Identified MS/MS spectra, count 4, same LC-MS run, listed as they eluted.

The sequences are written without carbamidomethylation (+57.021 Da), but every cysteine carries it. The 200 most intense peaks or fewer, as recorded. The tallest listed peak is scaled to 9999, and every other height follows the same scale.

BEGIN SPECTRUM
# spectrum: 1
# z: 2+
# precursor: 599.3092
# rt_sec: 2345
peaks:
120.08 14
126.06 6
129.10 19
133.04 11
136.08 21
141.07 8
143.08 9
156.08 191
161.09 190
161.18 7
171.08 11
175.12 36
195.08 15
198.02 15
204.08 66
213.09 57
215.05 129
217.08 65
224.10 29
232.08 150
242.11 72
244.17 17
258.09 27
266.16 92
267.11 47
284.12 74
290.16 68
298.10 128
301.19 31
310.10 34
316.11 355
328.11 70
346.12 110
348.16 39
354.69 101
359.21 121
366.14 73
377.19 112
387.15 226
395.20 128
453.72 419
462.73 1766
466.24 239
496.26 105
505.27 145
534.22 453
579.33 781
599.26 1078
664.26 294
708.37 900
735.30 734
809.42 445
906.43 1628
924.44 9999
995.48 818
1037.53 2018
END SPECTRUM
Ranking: {"KHEAIETDIAA": "99%"}
Mods: none | Error: +0.1 ppm | Bond coverage: 8 of 10 | From protein: Spectrin beta chain, non-erythrocytic 1 (SPTBN1, Q01082)
Fragment matches: 143.08 [y_2-H2O] | 161.09 [y_2] | 217.08 [internal-TD] | 266.16 [b_2] | 267.11 [internal-HE] | 290.16 [b_5++] | 328.11 [internal-ETD-H2O] | 346.12 [internal-ETD] | 354.69 [b_6++] | 377.19 [b_3-H2O] | 395.20 [b_3] | 453.72 [b_8-H2O++] | 462.73 [b_8++] | 466.24 [b_4] | 579.33 [b_5] | 708.37 [b_6] | 809.42 [b_7] | 906.43 [b_8-H2O] | 924.44 [b_8] | 1037.53 [b_9]

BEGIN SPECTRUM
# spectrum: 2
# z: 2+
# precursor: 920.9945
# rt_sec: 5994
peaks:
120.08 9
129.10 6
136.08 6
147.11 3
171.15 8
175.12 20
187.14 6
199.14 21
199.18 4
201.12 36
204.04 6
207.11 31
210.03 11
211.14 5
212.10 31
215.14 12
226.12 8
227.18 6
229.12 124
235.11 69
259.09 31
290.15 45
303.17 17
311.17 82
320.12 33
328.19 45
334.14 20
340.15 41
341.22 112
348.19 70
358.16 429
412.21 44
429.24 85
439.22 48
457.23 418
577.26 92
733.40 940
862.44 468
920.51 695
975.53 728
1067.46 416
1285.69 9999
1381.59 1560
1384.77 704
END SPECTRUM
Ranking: {"VEEVVPNVIEPSFGLGR": "90%"}
Mods: none | Error: +0.8 ppm | Bond coverage: 8 of 16 | From protein: Glycine--tRNA ligase (GARS1, P41250)
Fragment matches: 120.08 [immonium F] | 171.15 [internal-VV-CO] | 175.12 [y_1] | 199.14 [internal-VV] | 201.12 [a_2] | 207.11 [internal-SF-CO] | 212.10 [internal-PN] | 229.12 [b_2] | 235.11 [internal-SF] | 259.09 [internal-EE] | 311.17 [internal-VPN] | 328.19 [internal-EVV] | 340.15 [b_3-H2O] | 358.16 [b_3] | 429.24 [a_4] | 439.22 [b_4-H2O] | 457.23 [b_4] | 733.40 [y_7] | 862.44 [y_8] | 975.53 [y_9] | 1285.69 [y_12] | 1384.77 [y_13]

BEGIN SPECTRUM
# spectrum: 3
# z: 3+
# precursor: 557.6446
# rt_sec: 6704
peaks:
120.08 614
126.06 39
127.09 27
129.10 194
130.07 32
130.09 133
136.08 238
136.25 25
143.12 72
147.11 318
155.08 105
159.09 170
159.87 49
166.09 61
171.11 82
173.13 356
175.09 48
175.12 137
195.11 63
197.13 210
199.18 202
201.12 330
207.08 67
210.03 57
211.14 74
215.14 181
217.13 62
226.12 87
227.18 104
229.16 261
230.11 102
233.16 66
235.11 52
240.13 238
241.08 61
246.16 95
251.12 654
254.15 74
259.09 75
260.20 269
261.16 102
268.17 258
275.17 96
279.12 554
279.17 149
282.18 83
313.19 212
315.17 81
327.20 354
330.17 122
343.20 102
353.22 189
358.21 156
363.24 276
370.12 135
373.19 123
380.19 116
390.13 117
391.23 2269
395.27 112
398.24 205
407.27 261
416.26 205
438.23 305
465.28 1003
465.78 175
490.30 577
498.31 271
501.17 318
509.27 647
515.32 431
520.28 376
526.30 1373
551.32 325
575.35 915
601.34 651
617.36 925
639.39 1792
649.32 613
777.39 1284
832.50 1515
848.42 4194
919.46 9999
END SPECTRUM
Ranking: {"VGGIAQIIAAQEEMLK": "99%"}
Mods: none | Error: +2.8 ppm | Bond coverage: 12 of 15 | From protein: Talin-2 (TLN2, Q9Y4G6)
Fragment matches: 129.10 [a_2] | 130.09 [y_1-NH3] | 143.12 [internal-GI-CO] | 147.11 [y_1] | 171.11 [internal-GI] | 199.18 [internal-II-CO] | 227.18 [internal-II] | 241.08 [internal-EE-H2O] | 259.09 [internal-EE] | 260.20 [y_2] | 313.19 [internal-IAQ] | 327.20 [b_4] | 380.19 [y_6-H2O++] | 390.13 [internal-EEM] | 391.23 [y_3] | 398.24 [b_5] | 498.31 [a_6] | 509.27 [b_6-NH3] | 520.28 [y_4] | 526.30 [b_6] | 639.39 [b_7] | 649.32 [y_5] | 777.39 [y_6] | 848.42 [y_7] | 919.46 [y_8]

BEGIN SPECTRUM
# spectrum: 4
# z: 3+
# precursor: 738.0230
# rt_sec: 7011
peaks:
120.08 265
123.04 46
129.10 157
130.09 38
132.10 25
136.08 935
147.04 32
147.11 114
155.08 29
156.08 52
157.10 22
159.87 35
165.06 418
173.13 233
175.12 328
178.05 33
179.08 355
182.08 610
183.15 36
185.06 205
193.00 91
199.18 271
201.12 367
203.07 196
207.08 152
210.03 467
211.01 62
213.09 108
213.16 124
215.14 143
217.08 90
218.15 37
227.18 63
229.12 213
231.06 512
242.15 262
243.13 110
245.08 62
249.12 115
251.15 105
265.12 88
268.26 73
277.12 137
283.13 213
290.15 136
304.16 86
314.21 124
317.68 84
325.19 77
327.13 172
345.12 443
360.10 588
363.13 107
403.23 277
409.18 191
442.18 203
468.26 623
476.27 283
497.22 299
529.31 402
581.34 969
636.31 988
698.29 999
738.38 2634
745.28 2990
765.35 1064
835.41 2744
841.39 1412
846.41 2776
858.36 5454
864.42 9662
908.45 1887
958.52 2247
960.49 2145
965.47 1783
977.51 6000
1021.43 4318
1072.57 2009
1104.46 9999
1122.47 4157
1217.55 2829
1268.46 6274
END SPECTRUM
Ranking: {"DDEFTHLYTLIVRPDNTY": "99%"}
Mods: none | Error: -0.6 ppm | Bond coverage: 12 of 17 | From protein: Calreticulin (CALR, P27797)
Fragment matches: 120.08 [immonium F] | 136.08 [immonium Y] | 182.08 [y_1] | 199.18 [internal-LI-CO] | 203.07 [a_2] | 213.09 [internal-PD] | 213.16 [internal-IV] | 215.14 [internal-TL] | 217.08 [internal-DE-CO] | 227.18 [internal-LI] | 231.06 [b_2] | 245.08 [internal-DE] | 249.12 [internal-FT] | 251.15 [internal-HL] | 265.12 [y_2-H2O] | 277.12 [internal-EF] | 283.13 [y_2] | 327.13 [internal-PDN] | 360.10 [b_3] | 468.26 [internal-VRPD] | 745.28 [b_6] | 765.35 [y_6] | 846.41 [y_7-H2O] | 858.36 [b_7] | 864.42 [y_7] | 908.45 [b_15++] | 960.49 [y_8-NH3] | 965.47 [b_16++] | 977.51 [y_8] | 1021.43 [b_8] | 1072.57 [y_9-H2O] | 1104.46 [b_9-H2O] | 1122.47 [b_9] | 1217.55 [b_10-H2O]

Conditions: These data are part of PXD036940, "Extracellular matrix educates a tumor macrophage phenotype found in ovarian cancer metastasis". The sample derives from Homo sapiens. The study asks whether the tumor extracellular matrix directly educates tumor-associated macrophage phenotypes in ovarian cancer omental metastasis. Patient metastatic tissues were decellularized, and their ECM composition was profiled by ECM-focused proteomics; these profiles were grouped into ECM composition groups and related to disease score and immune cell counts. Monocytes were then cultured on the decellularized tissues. Decellularized tissue sections; ECM enriched, solubilized in 8 M urea, reduced, alkylated, Lys-C and trypsin digested; label-free nanoUPLC-MS/MS (Orbitrap), Mascot search. The sample: clinical group: ovarian cancer metastasis; extract: ECM enrichment, urea solubilization, trypsin digest. The protein sample was treated with trypsin for digestion. The instrument in this experiment was Q Exactive.